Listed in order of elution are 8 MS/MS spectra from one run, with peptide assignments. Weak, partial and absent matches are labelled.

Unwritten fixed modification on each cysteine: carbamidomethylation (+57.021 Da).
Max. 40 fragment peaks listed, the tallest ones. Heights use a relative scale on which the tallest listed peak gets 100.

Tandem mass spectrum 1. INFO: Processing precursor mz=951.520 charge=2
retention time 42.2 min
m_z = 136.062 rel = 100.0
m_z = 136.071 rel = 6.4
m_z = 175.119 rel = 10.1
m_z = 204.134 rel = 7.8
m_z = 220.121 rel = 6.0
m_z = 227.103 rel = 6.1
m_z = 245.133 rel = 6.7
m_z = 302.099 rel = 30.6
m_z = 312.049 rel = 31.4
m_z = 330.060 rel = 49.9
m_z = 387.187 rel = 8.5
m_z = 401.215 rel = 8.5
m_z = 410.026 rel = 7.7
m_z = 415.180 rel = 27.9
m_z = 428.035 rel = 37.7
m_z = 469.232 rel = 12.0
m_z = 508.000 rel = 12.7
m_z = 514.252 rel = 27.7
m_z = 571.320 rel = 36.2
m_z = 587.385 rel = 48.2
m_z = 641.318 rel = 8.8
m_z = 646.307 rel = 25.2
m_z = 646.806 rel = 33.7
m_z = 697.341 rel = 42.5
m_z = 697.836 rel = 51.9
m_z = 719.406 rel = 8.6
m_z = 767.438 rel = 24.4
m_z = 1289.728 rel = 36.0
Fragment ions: 571.32 [y6], 767.44 [y8], 1289.73 [y13], 302.10 [b3], 415.18 [b4], 514.25 [b5], 387.19 [a4]
Putative peptide: N(+0.98)GELVVPAPEKPVPQGAAK - fairly confident, 85%
Modifications: deamidation on N1
Calculated monoisotopic mass: 1901.0258 Da
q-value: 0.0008
Neutral mass: 1901.025 Da
Residues the ladder does not order: N1-E3, P7-K11, P12-V13, P14-K19

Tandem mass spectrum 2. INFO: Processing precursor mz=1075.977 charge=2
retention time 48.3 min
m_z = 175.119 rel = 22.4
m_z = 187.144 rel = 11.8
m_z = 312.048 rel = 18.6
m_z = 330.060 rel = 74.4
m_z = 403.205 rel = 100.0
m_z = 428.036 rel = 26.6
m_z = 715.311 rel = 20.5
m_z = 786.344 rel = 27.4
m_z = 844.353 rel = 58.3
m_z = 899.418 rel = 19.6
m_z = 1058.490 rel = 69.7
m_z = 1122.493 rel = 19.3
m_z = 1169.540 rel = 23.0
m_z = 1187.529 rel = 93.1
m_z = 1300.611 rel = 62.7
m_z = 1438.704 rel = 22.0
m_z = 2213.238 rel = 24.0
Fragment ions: 175.12 [y1], 403.21 [y3], 1122.49 [y9], 786.34 [b7], 899.42 [b8], 715.31 [y6-CH4SO], 844.35 [y7-CH4SO], 1058.49 [y9-CH4SO], 1187.53 [y10-CH4SO], 1300.61 [y11-CH4SO], 187.14 [a2]
Putative peptide: LTFDGDHLETIENM(+15.99)DNNR picked at isotope +1 - fairly confident, 90%
Modifications: oxidation on M14
Calculated monoisotopic mass: 2148.9382 Da
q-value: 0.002
Neutral mass: 2149.939 Da (M+1 peak)
Residues the ladder does not order: L1-H7, T10-D15

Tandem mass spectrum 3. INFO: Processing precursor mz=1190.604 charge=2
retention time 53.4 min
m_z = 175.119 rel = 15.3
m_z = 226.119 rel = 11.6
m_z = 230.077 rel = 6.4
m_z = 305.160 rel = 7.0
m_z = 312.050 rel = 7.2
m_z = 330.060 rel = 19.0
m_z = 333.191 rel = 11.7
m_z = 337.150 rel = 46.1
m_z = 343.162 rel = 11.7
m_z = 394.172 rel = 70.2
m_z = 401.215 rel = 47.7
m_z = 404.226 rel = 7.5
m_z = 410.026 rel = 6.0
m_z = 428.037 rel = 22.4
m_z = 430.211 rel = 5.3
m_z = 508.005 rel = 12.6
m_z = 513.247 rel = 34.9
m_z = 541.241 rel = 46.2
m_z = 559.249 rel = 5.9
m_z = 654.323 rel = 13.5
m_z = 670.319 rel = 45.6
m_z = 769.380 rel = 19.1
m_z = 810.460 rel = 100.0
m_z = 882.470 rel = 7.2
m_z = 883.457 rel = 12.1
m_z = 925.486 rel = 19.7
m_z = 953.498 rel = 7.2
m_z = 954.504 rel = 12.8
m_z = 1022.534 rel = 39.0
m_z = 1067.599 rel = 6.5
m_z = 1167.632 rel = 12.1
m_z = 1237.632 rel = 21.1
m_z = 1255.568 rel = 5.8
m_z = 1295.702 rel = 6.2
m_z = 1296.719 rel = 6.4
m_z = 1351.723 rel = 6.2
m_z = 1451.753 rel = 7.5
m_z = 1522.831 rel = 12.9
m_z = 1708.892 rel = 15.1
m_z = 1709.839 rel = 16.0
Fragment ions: 175.12 [y1], 333.19 [y3], 404.23 [y4], 810.46 [y8], 925.49 [y9], 1022.53 [y10], 1237.63 [y12], 1451.75 [y14], 1708.89 [y17], 559.25 [b5], 337.15 [b3-H2O], 394.17 [b4-H2O], 541.24 [b5-H2O], 654.32 [b6-H2O], 226.12 [PQ internal], 430.21 [PQGF internal]
Putative peptide: EPQGFIADATINTPN(+0.98)GHLVASAR - fairly confident, 90%
Modifications: deamidation on N15
Calculated monoisotopic mass: 2379.1819 Da
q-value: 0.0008
Neutral mass: 2379.193 Da
Residues the ladder does not order: E1-F5, A7-A9, T10-I11, N12-T13, G16-V19, S21-A22

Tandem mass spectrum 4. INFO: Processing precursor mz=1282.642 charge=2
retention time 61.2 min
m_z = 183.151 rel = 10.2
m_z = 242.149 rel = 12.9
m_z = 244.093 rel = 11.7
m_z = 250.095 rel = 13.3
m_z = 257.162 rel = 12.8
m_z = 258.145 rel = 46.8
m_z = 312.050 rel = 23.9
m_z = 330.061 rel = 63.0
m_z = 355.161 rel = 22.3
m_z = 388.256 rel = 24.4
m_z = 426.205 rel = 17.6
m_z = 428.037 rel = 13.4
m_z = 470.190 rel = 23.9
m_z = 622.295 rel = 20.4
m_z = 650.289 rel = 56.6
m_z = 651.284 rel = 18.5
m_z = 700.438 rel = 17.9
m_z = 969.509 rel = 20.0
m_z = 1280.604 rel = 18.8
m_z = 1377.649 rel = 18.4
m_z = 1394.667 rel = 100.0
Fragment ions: 388.26 [y3], 700.44 [y6], 650.29 [b6], 1280.60 [b11], 1394.67 [b12], 257.16 [y2-H2O], 258.15 [y2-NH3], 1377.65 [b12-NH3], 622.30 [a6], 242.15 [QI internal], 355.16 [PQE internal], 470.19 [PQED internal]
Putative peptide: SPVNDHPLCLFNPQEDAQILQK picked at isotope +1 - tentative, 60%
Neutral mass: 2563.269 Da (M+1 peak)

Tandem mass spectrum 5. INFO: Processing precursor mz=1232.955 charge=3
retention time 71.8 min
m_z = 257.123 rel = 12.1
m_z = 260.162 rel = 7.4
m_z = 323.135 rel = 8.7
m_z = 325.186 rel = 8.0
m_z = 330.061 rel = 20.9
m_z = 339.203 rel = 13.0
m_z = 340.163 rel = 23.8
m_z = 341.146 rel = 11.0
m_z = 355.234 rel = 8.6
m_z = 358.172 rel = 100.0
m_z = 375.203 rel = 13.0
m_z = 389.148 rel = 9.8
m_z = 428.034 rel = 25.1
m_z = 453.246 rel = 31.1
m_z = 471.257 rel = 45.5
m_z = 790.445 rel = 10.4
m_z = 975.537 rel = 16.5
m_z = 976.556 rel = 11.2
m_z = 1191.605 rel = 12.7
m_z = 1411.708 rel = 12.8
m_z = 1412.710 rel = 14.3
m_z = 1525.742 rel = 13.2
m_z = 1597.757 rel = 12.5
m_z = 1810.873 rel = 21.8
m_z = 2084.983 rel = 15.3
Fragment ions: 975.54 [y8], 1191.61 [y10], 1411.71 [y12], 1525.74 [y13], 1810.87 [y16], 358.17 [b3], 471.26 [b4], 340.16 [b3-H2O], 341.15 [b3-NH3], 453.25 [b4-H2O], 257.12 [QQ internal], 339.20 [PQL internal], 355.23 [QIL internal], 375.20 [LNF internal], 389.15 [CID internal], 1412.71 [y12 M+1]
Putative peptide: TQQILSQNPQLNFVCIDVANGYSEHFVQFVAK picked at isotope +2 - tentative, 45%; or TQQILSQNPQLNFVCIDVAN(+0.98)GYSEHFVQFVAK picked at isotope +1 - doubtful, 10%
A deamidated peptide is hard to tell from a heavier isotope of the unmodified one.
Neutral mass: 3695.843 Da (M+2 peak)

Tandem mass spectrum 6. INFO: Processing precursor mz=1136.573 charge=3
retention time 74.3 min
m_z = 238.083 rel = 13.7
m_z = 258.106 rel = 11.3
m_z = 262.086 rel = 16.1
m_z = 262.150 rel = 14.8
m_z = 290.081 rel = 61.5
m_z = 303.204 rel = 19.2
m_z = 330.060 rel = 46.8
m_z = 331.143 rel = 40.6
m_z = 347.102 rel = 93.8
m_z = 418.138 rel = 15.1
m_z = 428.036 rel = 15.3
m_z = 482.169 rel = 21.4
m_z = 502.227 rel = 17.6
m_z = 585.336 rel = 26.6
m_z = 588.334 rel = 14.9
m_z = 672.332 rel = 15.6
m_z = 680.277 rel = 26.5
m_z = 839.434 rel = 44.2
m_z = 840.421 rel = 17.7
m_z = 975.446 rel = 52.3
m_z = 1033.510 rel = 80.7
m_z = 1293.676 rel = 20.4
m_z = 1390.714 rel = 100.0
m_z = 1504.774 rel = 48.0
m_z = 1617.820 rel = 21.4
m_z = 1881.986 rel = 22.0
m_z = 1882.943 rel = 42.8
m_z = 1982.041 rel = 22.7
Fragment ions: 303.20 [y3], 588.33 [y6], 839.43 [y8], 1033.51 [y10], 1293.68 [y12], 1390.71 [y13], 1504.77 [y14], 1617.82 [y15], 1881.99 [y17], 331.14 [b3], 680.28 [b6], 262.09 [CE-CO internal], 290.08 [CE internal], 347.10 [CEG internal]
Putative peptide: AVCEGYVYNSIGIVTYLNPFIGHHNGDIVGK picked at isotope +1 - fairly confident, 85%
Modifications: only the fixed ones
Calculated monoisotopic mass: 3405.6816 Da
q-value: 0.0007
Neutral mass: 3406.697 Da (M+1 peak)
Residues the ladder does not order: A1-C3, E4-Y6, V7-V14, T15-Y16, F20-I21, G22-H23, H24-N25, G26-I28, V29-K31

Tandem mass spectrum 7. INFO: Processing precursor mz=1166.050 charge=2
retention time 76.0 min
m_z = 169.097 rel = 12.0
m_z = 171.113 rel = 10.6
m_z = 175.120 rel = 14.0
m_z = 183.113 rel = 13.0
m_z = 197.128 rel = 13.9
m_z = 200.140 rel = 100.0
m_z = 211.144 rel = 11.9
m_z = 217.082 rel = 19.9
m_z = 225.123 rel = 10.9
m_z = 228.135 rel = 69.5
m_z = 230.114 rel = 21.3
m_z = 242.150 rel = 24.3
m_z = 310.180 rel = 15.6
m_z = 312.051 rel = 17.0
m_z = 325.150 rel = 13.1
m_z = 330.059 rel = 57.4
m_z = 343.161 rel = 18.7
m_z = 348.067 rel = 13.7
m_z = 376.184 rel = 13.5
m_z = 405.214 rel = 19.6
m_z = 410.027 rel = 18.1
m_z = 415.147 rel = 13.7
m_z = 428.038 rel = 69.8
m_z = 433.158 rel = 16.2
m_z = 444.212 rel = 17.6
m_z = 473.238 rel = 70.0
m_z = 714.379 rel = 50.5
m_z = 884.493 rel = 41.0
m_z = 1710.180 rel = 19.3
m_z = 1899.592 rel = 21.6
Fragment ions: 310.18 [y2], 473.24 [y3], 714.38 [y5], 884.49 [y7], 228.14 [b2], 343.16 [b3], 444.21 [b4], 325.15 [b3-H2O], 200.14 [a2], 171.11 [GI internal], 217.08 [DT internal], 230.11 [TQ internal], 242.15 [LQ internal], 405.21 [LQY internal], 433.16 [DTDT internal]
Putative peptide: NIDTDTQWATWDGILQYYK - fairly confident, 90%
Modifications: none
Calculated monoisotopic mass: 2330.0855 Da
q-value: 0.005
Neutral mass: 2330.085 Da
Residues the ladder does not order: N1-I2, D5-D12, G13-I14, L15-Q16, Y18-K19

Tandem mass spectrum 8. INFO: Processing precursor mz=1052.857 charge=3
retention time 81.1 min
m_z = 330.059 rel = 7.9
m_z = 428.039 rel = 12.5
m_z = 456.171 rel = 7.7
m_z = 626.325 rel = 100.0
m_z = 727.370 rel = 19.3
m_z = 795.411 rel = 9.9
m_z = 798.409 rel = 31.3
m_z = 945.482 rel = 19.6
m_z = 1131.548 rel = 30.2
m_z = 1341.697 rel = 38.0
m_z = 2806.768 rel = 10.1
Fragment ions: 626.33 [y5], 727.37 [y6], 798.41 [y7], 945.48 [y8], 1131.55 [y9], 1341.70 [y11], 456.17 [b5-H2O]
Putative peptide: EASDAEVQQALTSAINNAPIWFATPPQER picked at isotope +2 - tentative, 55%
Neutral mass: 3155.549 Da (M+2 peak)

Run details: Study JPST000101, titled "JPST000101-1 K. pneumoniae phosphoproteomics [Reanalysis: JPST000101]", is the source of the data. The sample is from Klebsiella pneumoniae. Phosphoproteomics of bacteria using a phosphopeptide enrichment protocol designed to identify over 1000 phosphopeptides from a single bacterial sample, used to define serine/threonine phosphorylation motifs. Bacterial proteins digested, phosphopeptides enriched, analysed by LC-MS/MS on a TripleTOF 5600. Sample conditions: extract: phosphopeptide enrichment. The proteins underwent trypsin digestion. Acquisition was done on TripleTOF 5600.